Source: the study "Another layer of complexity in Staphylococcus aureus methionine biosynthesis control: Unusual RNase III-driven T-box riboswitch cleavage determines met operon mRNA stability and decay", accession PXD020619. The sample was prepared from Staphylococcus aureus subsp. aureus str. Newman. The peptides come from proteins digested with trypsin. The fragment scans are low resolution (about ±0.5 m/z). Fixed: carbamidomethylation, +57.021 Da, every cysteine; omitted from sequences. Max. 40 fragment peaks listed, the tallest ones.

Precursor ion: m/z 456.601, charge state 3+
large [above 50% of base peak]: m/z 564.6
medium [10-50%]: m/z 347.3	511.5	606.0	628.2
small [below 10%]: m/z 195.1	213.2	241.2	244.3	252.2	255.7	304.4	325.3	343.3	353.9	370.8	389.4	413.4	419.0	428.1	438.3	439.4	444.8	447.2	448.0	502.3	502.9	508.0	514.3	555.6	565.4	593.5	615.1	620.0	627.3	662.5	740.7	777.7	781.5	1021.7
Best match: (+26)-LTLRPVAEDLSK [likely, 80%]
Observed mass: 1366.781 Da
Peak labels: 347.3 (y3); 662.5 (y6); 508.0 (y9²⁺); 564.6 (y10²⁺); 615.1 (y11²⁺); 241.2 (b2); 304.4 (b5²⁺); 353.9 (b6²⁺); 777.7 (b7); 389.4 (b7²⁺); 1021.7 (b9); 511.5 (b9²⁺); 370.8 (y10-H2O³⁺); 606.0 (y11-H2O²⁺); 502.3 (b9-H2O²⁺); 213.2 (a2)